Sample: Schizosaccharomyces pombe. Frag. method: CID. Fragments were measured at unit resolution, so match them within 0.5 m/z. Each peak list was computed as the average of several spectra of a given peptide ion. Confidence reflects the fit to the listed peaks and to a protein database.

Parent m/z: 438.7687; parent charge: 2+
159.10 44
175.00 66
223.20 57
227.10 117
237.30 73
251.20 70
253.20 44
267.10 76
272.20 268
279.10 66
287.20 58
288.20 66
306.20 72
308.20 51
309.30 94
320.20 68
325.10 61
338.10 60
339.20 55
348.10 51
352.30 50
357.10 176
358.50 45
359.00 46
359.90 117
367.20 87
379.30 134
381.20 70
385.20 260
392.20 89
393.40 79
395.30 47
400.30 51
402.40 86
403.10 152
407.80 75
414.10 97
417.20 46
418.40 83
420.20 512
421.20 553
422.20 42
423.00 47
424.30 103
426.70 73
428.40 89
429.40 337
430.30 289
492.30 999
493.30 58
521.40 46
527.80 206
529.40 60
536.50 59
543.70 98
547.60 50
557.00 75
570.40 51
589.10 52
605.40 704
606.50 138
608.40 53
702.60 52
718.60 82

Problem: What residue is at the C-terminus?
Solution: R (arginine).

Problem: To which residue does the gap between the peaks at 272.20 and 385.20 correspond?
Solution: The gap comes to 113.00. The residue that fits is leucine or isoleucine (L/I), residue mass 113.08.

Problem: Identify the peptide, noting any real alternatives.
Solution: TGLLGFIR [highly likely]

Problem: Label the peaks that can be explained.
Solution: 288.20: y2; 492.30: y4; 605.40: y5; 718.60: y6; 359.90: y6++; 159.10: b2; 272.20: b3; 385.20: b4; 367.20: b4-H2O; 424.30: b5-H2O; 429.40: prec-H2O++; 493.30: y4 iso1; 606.50: y5 iso1

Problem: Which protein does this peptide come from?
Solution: Uncharacterized protein C56F8.02 (SPAC56F8.02, Q10250), residues 664 to 671.

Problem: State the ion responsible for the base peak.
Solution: The ion at m/z 492.30 is y4, corresponding to the last 4 residues (GFIR), charge 1+.

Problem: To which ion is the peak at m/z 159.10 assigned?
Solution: The m/z 159.10 peak is b2, meaning the first 2 residues (TG), charge 1+.